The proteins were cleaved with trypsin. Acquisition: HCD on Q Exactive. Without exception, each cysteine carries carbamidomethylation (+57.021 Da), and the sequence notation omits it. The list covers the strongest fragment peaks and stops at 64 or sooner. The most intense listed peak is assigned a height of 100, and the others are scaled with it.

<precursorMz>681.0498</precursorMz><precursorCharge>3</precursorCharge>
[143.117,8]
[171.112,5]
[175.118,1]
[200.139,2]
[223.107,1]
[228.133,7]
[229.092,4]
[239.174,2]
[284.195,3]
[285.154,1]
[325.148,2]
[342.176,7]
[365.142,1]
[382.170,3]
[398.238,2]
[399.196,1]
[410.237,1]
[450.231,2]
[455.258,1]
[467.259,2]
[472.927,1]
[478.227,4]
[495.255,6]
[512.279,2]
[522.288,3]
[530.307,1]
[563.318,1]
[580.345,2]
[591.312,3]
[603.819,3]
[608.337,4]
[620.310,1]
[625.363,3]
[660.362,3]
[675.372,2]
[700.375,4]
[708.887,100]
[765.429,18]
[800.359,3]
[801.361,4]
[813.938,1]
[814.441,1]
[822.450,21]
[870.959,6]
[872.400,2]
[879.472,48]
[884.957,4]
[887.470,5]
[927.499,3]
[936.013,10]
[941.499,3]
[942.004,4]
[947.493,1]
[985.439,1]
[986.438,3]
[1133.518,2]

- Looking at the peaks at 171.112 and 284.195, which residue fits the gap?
  gap=113.083; residue=leucine or isoleucine (L/I); residue mass=113.084

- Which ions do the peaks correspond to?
  143.117  a2
171.112  b2
175.118  y1
200.139  internal IN-CO
228.133  internal IN
229.092  internal NN
284.195  b3
342.176  internal INN
398.238  b4
455.258  internal LINN
495.255  b5-NH3
512.279  b5
522.288  y9++
530.307  internal PLYR
603.819  y10++
608.337  b6-NH3
620.310  y5
625.363  b6
660.362  y11++
675.372  precursor-NH3+++
700.375  y12-NH3++
708.887  y12++
765.429  y13++
813.938  y14-NH3++
814.441  y14-NH3++ 13C
822.450  y14++
870.959  y15-NH3++
879.472  y15++
887.470  y8
927.499  y16-NH3++
936.013  y16++

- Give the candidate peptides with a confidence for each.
  GLINNLPLYRPGISPNFR [0.99]